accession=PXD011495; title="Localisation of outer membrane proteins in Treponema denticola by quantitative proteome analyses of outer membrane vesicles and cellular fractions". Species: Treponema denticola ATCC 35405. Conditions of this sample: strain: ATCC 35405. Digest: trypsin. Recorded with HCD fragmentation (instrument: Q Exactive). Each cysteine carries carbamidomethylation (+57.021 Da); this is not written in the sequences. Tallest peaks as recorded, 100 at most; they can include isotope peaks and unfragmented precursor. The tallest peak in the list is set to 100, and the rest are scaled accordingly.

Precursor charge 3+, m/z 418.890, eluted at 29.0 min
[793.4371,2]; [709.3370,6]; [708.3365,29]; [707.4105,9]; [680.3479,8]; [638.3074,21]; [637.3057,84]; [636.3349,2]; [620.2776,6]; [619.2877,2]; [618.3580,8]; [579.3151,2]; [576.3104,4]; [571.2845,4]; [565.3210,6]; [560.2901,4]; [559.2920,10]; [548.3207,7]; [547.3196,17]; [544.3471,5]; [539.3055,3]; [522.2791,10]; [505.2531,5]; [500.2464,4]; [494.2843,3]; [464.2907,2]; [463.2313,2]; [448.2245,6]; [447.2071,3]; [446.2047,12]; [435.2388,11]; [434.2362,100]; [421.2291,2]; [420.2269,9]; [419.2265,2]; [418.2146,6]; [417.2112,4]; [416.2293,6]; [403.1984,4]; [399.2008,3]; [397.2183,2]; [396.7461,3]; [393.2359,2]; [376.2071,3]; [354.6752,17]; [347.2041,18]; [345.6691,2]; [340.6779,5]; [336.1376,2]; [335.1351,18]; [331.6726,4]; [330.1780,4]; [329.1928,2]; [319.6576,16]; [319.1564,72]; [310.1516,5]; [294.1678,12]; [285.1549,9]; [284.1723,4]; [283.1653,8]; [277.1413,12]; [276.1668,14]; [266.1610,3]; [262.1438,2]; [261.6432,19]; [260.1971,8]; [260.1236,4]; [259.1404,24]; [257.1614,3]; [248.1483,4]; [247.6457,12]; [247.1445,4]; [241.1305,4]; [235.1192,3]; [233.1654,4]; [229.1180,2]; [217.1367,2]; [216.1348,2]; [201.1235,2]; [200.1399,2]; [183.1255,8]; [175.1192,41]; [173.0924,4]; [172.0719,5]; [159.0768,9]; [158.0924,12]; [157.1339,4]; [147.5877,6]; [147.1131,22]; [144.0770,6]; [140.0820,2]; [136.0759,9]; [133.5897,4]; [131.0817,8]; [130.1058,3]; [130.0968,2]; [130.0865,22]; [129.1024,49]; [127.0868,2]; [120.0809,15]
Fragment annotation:
y1	175.1192
y2	276.1668
y3	347.2041
y4	434.2362
y5	547.3196
y6	618.3580
b2	294.1678
b2++	147.5877
b3	393.2359
b4	522.2791
b4++	261.6432
b5	637.3057
b5++	319.1564
b6	708.3365
b6++	354.6752
y1-NH3	158.0924
y2-NH3	259.1404
y3-H2O	329.1928
y3-NH3	330.1780
y4-H2O	416.2293
y4-NH3	417.2112
b2-NH3	277.1413
b3-NH3	376.2071
b4-NH3	505.2531
b5-NH3	620.2776
b5-H2O++	310.1516
b6-H2O++	345.6691
a4	494.2843
a6	680.3479
internal SA-CO	131.0817
internal SA	159.0768
internal AT	173.0924
internal LS	201.1235
internal VE	229.1180
internal SAT	260.1236
internal RVED	500.2464
b4++ M+1	262.1438
b5++ M+1	319.6576
y4 M+1	435.2388
y5 M+1	548.3207
b5 M+1	638.3074
b6 M+1	709.3370
Matches:
1. HRVEDALSATR | confident, 99%
Share of listed intensity explained: 64%
Observed mass: 1253.648 Da
Order not fixed by the main ion series: H1-R2